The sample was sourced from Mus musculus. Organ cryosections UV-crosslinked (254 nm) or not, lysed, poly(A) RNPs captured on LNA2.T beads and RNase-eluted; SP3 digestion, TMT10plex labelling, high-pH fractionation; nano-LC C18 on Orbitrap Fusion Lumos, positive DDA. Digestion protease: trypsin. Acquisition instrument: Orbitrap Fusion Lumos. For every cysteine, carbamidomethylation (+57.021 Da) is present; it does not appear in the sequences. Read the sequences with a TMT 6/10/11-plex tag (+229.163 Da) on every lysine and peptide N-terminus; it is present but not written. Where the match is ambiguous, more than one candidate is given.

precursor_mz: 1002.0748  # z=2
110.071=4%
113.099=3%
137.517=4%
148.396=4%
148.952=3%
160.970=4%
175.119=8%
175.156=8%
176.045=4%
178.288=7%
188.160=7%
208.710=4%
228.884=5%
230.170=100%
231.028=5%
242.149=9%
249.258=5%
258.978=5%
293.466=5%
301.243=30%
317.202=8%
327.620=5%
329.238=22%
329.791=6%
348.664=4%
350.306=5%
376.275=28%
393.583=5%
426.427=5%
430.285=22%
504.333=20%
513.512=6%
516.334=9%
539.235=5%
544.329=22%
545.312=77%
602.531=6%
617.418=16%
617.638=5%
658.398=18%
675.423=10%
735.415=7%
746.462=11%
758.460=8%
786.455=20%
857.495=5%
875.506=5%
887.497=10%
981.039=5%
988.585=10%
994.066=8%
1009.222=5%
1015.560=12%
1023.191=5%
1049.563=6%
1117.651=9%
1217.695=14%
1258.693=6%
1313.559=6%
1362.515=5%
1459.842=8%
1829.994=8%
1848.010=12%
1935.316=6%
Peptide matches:
#1 VTDLQTQLEELQK (0.99)
Formula: C82[13C]8H153N19[15N]2O29
Monoisotopic mass: 2002.1352 Da
Precursor mass error: -0.1 ppm
From protein: Golgin subfamily A member 4 (Golga4, Q91VW5)
Residues: 2085-2097
Organism: Mus musculus
Residues whose order the peaks leave open: none
Interpreted peaks:
230.170: tag ion
242.149: internal-LQ
301.243: a1
329.238: b1
376.275: y1
430.285: b2
504.333: y2
545.312: b3
617.418: y3
658.398: b4
746.462: y4
758.460: a5
786.455: b5
857.495: y5-18
875.506: y5
887.497: b6
988.585: y6
1015.560: b7
1217.695: y8